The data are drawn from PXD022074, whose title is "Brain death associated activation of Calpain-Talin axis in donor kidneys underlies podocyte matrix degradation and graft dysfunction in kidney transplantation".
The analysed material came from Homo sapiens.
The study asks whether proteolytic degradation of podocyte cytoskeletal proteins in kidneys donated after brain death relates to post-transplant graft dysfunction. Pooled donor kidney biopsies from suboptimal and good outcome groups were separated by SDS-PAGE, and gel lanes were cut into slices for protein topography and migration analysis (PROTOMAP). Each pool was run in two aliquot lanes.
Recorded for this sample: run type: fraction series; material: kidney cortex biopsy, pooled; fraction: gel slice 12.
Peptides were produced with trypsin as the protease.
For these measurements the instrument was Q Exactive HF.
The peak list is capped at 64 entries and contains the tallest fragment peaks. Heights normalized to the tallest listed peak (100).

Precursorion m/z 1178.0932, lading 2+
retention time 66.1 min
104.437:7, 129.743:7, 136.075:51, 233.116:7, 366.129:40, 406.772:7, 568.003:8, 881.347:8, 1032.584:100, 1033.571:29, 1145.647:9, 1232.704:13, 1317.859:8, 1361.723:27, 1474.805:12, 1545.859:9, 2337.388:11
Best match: SDYISDEALESLPGFKEIVSR, good, 90%
Formula: C104H163N25O37; Calculated monoisotopic mass: 2354.1642 Da; Precursor mass error: +3.3 ppm; Matched intensity: 76%; Bonds covered: 7 of 20; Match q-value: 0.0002; Protein: Glycerophosphocholine cholinephosphodiesterase ENPP6 (ENPP6, Q6UWR7); Organism: Homo sapiens
Fragment ions: 1032.584 = y9, 1145.647 = y10, 1232.704 = y11, 1361.723 = y12, 1474.805 = y13, 1545.859 = y14, 366.129 = b3, 881.347 = b8, 136.075 = Y immonium